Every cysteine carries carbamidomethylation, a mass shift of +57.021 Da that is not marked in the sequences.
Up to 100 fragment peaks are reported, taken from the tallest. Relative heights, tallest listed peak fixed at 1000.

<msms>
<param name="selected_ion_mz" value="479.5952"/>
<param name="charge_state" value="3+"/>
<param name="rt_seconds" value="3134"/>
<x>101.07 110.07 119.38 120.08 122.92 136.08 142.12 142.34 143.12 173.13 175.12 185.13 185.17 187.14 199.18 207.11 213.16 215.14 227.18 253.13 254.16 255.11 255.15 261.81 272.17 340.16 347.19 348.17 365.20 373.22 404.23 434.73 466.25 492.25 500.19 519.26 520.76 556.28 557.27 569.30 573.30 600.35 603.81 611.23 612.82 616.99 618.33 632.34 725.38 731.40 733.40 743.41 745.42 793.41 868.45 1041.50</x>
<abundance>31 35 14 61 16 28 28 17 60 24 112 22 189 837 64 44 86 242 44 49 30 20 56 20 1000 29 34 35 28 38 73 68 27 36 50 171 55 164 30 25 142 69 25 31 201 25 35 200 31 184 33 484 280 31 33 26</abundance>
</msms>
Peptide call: LVLAGDHMQVTPR, probability 99%
Modifications: none; Molecular formula: C62H105N19O18S; Theoretical neutral mass: 1435.7606 Da; Mass error: +2.2 ppm; Explained intensity: 38%; Cleavages seen: 9 of 12; Protein: 3'-5' exoribonuclease HELZ2 (HELZ2, Q9BYK8); Organism: Homo sapiens; Observed mass: 1435.764 Da
Interpreted peaks:
272.17 y2
612.82 y11²⁺
185.17 a2
556.28 y10²⁺
175.12 y1
213.16 b2
600.35 y5
434.73 y7²⁺
255.15 y2-NH3
520.76 y9²⁺
373.22 y3
492.25 y8²⁺
110.07 Imm-H
868.45 y7
101.07 Imm-Q
254.16 y2-H2O
603.81 y11-H2O²⁺

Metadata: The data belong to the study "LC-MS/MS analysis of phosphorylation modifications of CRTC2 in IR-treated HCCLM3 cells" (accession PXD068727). The biological material was derived from Homo sapiens. Recorded for this sample: strain: HCCLM3; material: cells; treatment: ionizing irradiation; extract: CRTC2 pull-down, tryptic digest. Proteolysis was carried out with trypsin. Acquired on Orbitrap Eclipse with HCD.